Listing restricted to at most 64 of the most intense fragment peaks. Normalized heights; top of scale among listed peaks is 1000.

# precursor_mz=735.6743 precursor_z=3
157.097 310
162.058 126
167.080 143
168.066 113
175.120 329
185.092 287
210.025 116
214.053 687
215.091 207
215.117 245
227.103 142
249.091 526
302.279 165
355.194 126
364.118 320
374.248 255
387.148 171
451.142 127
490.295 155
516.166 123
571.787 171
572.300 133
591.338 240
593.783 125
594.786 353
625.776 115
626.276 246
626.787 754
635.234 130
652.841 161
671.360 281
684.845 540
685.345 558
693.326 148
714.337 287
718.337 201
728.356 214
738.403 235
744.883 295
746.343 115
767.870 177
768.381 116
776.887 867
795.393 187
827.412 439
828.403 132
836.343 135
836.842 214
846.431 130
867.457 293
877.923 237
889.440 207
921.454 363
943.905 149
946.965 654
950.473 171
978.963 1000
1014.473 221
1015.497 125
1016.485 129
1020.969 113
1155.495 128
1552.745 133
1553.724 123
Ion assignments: 175.120 (y1 +R), 490.295 (y4 +TIT), 591.338 (y5 +T), 738.403 (y6 +F), 867.457 (y7 +E), 1014.473 (y8 +M[+15.9949]), 571.787 (y9++ +K), 684.845 (y11++ +PE), 728.356 (y12++ +S), 1552.745 (y13 +P), 776.887 (y13++), 827.412 (y14++ +T), 877.923 (y15++ +T), 921.454 (y16++ +S), 978.963 (y17++ +D), 249.091 (b2 +TM[+15.9949]), 364.118 (b3 +D), 451.142 (b4 +S), 652.841 (y11-CH4SO++), 744.883 (y13-CH4SO++), 767.870 (y13-H2O++), 768.381 (y13-NH3++), 946.965 (y17-CH4SO++), 185.092 (b2-CH4SO), 387.148 (b4-CH4SO), 635.234 (b6-H2O), 714.337 (precursor-CH4SO+++), 227.103 (internal PE), 355.194 (internal PEK), 685.345 (y11++ isotope)
Possible sequences:
  TM[+15.9949]DSTTPSPEKM[+15.9949]EFTTITR | confident, 99%
Formula: C91H149N23O36S2
Error: +1.5 ppm
Backbone bonds with an ion: 14 of 18
Source protein: Proteasome subunit alpha type (Esi_0056_0116, D8LQ20)
Position in protein: 199-217
Organism: Ectocarpus siliculosus
Neutral mass: 2204.001 Da

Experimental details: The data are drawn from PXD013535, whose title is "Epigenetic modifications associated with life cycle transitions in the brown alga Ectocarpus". The sample under study is from Ectocarpus siliculosus. The sample: strain: Ec32; material: histones from isolated nuclei; extract: acid-extracted histones, SDS-PAGE gel band, protease digest. The proteins underwent trypsin digestion. Fragmentation was carried out by HCD, with Q Exactive HF-X as the instrument.